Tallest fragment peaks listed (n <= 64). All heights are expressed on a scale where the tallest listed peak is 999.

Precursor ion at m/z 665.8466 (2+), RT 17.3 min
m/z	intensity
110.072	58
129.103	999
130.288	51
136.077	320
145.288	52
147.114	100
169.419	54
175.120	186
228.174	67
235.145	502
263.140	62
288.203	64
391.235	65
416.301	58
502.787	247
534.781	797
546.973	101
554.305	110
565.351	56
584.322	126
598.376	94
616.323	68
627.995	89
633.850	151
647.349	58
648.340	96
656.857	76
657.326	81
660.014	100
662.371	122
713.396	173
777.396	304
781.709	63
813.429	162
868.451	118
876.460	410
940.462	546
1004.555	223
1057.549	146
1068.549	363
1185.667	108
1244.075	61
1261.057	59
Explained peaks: 175.120 y1 +R, 662.371 y6, 777.396 y7 +D, 940.462 y8 +Y, 1068.549 y9 +K, 534.781 y9 2+, 584.322 y10 2+ +V, 263.140 b2 +YV, 391.235 b3 +K, 554.305 b4 +Y, 713.396 y7-CH4SO, 876.460 y8-CH4SO, 1004.555 y9-CH4SO, 502.787 y9-CH4SO 2+, 235.145 a2, 633.850 prec-CH4SO 2+, 657.326 prec-NH3 2+, 228.174 internal VK, 136.077 Y immonium
ID: YVKYDLM[+15.9949]GVAR [0.99]
Modifications: oxidation on M7
Formula: C60H95N15O17S
Calculated mass: 1329.6751 Da
Bonds covered: 6 of 10
From protein: Adenylyl-sulfate reductase (DEACI_0465, A0A8S0XAH9)
Residues: 81-91
Species: Acididesulfobacillus acetoxydans
Neutral mass: 1329.679 Da

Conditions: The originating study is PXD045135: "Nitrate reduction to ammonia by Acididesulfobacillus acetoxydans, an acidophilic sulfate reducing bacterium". The analysed material came from Acididesulfobacillus acetoxydans. The sample: strain: DSM 29876; material: cells; medium: anoxic basal medium with glycerol and yeast extract; time: mid-exponential phase; treatment: sulfate as electron acceptor (20 mM sulfate). Digestion enzyme: trypsin. The instrument in this experiment was Orbitrap Exploris 480; ions were fragmented by HCD.